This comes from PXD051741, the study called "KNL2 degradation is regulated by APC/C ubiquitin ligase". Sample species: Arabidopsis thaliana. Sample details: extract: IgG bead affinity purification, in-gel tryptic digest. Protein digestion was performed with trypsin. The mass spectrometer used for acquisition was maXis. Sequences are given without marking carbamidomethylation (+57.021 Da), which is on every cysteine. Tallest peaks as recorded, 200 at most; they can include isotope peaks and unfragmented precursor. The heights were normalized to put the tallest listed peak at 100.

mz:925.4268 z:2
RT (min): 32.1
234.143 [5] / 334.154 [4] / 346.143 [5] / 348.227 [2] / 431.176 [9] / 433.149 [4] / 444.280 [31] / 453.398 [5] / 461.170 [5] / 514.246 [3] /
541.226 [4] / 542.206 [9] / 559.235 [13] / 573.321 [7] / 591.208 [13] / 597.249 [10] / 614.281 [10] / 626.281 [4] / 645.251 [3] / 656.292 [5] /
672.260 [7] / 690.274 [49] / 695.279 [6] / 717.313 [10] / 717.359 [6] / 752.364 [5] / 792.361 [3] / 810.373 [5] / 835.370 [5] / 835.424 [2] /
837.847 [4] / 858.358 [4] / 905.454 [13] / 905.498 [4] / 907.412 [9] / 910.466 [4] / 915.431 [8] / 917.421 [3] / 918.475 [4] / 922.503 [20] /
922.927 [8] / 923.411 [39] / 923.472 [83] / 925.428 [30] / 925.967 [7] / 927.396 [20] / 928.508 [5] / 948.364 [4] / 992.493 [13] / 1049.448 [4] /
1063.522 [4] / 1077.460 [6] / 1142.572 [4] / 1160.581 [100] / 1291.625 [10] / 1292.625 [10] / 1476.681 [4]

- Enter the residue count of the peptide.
  Residue count: 18.

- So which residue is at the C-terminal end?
  Lysine, K.

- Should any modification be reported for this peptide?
  None to report.

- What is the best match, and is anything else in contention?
  1. VDDTQMPASSTGSEPLSK: very high, 99%

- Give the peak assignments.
  1160.581: y12 | 690.274: b6 | 444.280: y4 | 925.428: parent++ | 905.454: y9 | 559.235: b5 | 992.493: y10 | 1291.625: y13 | 1292.625: y13 isotope | 542.206: b5-NH3 | 431.176: b4 | 672.260: b6-H2O | 573.321: y5 | 234.143: y2 | 1142.572: y12-H2O | 858.358: b8 | 541.226: b5-H2O | 1063.522: y11

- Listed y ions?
  y2, y4, y5, y9, y10, y11, y12 and y13.

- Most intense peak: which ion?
  m/z 1160.581 is assigned as y12, that is, the last 12 residues (PASSTGSEPLSK), charge 1+.

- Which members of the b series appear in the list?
  b4, b5, b6 and b8.

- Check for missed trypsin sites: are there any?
  No, none.